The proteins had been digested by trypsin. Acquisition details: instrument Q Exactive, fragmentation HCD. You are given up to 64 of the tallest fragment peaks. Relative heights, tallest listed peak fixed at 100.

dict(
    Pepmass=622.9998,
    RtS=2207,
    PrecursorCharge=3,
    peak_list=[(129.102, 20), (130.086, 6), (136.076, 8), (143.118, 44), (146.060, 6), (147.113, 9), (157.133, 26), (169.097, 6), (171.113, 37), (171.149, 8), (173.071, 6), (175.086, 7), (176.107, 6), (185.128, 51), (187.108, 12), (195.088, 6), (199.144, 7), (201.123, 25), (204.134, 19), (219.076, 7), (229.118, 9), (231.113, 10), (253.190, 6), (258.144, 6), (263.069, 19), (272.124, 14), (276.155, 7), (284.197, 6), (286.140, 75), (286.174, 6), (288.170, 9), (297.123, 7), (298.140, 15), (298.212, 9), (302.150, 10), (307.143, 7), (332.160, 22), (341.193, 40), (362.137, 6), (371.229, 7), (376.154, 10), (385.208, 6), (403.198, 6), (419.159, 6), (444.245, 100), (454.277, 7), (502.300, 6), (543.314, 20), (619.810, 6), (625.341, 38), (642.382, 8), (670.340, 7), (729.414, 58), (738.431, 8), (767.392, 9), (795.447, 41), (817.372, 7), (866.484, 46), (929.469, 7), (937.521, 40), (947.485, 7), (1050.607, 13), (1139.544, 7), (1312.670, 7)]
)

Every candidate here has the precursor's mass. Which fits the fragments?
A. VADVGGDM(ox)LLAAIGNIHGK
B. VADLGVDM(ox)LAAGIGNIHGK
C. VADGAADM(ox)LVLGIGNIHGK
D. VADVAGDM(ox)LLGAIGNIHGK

VADLGVDM(ox)LAAGIGNIHGK, option B. Compare the matched b and y ions: 9 for A, 15 for B, 9 for C and 10 for D.

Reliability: very high, 99%
Fragment ions: y1-H2O at 129.10, y1-NH3 at 130.09, a2 at 143.12, y1 at 147.11, int. LA-CO at 157.13, b2 at 171.11, int. LA at 185.13, y2-NH3 at 187.11, int. HG at 195.09, int. DL-CO at 201.12, y2 at 204.13, int. DL at 229.12, a3 at 258.14, int. DM(ox) at 263.07, int. GVD at 272.12, b3 at 286.14, y3 at 341.19, int. VDM(ox) at 362.14, int. DM(ox)L at 376.15, int. DLGV at 385.21, int. M(ox)LAA at 403.20, int. GVDM(ox) at 419.16, y4 at 454.28, y6 at 625.34, b7 at 670.34, y7 at 738.43, y8 at 795.45, b8 at 817.37, y9 at 866.48, y10 at 937.52, y11 at 1050.61, y13 at 1312.67